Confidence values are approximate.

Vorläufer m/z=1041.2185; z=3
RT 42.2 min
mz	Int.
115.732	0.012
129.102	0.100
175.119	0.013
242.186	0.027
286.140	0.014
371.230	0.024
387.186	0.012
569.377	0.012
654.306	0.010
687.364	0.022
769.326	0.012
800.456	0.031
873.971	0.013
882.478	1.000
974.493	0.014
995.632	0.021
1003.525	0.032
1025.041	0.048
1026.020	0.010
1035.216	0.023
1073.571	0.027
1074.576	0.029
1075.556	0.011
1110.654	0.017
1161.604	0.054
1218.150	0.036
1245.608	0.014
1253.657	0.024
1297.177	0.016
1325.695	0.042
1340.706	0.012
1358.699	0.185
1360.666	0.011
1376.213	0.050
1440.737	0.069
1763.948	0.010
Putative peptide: IKETGSALC[+71.0371]VGLDPRPGMDDLEAIPALLR
Conf.: fairly confident
Molecular formula: C135H229N37O43S2; Calculated monoisotopic mass: 3120.6311 Da; Intensity explained: 91%; Bond coverage: 15 of 28; Protein match: Orotidine-5'-phosphate decarboxylase (Amuc_1223, B2URG3); Location: 16-44; Organism: Akkermansia muciniphila; Neutral mass: 3120.634 Da
Matched peaks: 175.119 [y(1)]; 569.377 [y(5)]; 995.632 [y(9)]; 1110.654 [y(10)]; 1763.948 [y(16)]; 882.478 [y(16)++]; 1025.041 [y(19)++]; 1074.576 [y(20)++]; 1161.604 [y(21)++]; 1218.150 [y(22)++]; 1253.657 [y(23)++]; 1297.177 [y(24)++]; 1325.695 [y(25)++]; 1376.213 [y(26)++]; 1440.737 [y(27)++]; 1003.525 [y(28)+++]; 242.186 [b(2)]; 371.230 [b(3)]; 687.364 [b(7)]; 800.456 [b(8)]; 974.493 [b(9)]; 1073.571 [b(10)]; 1358.699 [b(13)]; 873.971 [y(16)-NH3++]; 1035.216 [precursor-H2O+++]; 286.140 [int GLD]; 654.306 [int PRPGMD]

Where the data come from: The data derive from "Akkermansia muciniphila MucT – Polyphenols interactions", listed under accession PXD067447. The specimen is from Akkermansia muciniphila ATCC BAA-835. The sample: strain: MucT (ATCC BAA-835); material: cells; medium: basal medium; treatment: vehicle control; time: 12 h. Protein digestion was performed with trypsin. Spectra from Orbitrap Exploris 480, fragmentation method HCD.